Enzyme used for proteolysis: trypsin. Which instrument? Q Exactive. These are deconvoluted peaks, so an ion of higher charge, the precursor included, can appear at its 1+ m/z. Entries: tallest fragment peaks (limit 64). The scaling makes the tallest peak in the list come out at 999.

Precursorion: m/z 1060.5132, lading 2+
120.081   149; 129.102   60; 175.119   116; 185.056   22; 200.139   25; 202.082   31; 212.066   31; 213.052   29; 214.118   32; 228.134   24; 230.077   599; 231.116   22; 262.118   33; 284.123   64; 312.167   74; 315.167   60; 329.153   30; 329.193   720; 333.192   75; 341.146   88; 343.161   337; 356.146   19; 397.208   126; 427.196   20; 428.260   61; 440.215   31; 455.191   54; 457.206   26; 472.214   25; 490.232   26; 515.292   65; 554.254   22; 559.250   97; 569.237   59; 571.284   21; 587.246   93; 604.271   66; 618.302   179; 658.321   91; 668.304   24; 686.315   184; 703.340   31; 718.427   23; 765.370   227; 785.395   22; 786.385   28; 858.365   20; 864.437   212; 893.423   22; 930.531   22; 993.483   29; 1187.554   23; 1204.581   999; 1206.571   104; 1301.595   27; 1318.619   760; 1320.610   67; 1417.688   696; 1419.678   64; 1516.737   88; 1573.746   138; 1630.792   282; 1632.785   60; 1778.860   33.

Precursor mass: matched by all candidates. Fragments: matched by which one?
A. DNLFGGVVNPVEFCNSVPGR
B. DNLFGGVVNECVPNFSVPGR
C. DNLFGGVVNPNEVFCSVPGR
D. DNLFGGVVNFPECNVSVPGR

C, peptide DNLFGGVVNPNEVFCSVPGR.

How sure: 99%
Fragment assignments:
120.081	immonium F
175.119	y1
200.139	NL-CO internal
202.082	a2
212.066	b2-H2O
213.052	b2-NH3
214.118	VN internal
228.134	NL internal
230.077	b2
262.118	FGG internal
312.167	y3-NH3
315.167	a3
329.193	y3
341.146	PNE internal
343.161	b3
428.260	y4
440.215	PNEV internal
455.191	NPNE internal
472.214	b4-H2O
490.232	b4
515.292	y5
587.246	b6-NH3
604.271	b6
618.302	y6
686.315	b7-NH3
703.340	b7
765.370	y7
864.437	y8
993.483	y9
1187.554	y11-NH3
1204.581	y11
1301.595	y12-NH3
1318.619	y12
1417.688	y13
1630.792	y16